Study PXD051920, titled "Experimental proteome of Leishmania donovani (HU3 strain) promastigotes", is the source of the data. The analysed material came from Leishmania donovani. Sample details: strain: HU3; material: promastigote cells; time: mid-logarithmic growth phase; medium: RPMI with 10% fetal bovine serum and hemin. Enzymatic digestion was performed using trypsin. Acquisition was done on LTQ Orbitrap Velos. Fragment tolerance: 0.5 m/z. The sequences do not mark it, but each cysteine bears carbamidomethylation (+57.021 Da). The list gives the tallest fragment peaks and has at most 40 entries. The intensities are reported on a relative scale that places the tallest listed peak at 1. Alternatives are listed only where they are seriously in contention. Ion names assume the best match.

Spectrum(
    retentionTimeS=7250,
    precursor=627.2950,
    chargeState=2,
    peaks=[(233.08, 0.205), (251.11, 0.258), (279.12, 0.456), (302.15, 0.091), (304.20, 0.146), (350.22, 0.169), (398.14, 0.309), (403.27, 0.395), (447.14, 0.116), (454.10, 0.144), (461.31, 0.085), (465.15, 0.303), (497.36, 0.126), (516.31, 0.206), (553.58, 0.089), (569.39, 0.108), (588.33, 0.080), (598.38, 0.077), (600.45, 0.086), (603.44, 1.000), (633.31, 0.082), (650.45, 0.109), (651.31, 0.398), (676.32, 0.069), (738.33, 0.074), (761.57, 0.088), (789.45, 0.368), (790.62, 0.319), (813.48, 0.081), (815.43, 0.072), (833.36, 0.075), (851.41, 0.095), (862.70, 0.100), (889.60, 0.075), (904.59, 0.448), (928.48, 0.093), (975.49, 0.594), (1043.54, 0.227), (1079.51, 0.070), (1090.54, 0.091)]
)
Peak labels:
ion	m/z
y2 +ER	304.20
y3 +V	403.27
y4 +I	516.31
y5 +S	603.44
y5 2+	302.15
y6 +W	789.45
y7 +D	904.59
y8 +A	975.49
y9 +D	1090.54
b2 +YD	279.12
b3 +A	350.22
b4 +D	465.15
b5 +W	651.31
b6 +S	738.33
b7 +I	851.41
b9 +VE	1079.51
b4-H2O	447.14
b5-H2O	633.31
b7-H2O	833.36
a2	251.11
Peptide: YDADWSIVER [almost certain]
Mass error: +2.4 ppm; Matched intensity: 68%; Bond coverage: 9 of 9; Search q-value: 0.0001; Residues the ladder does not order: none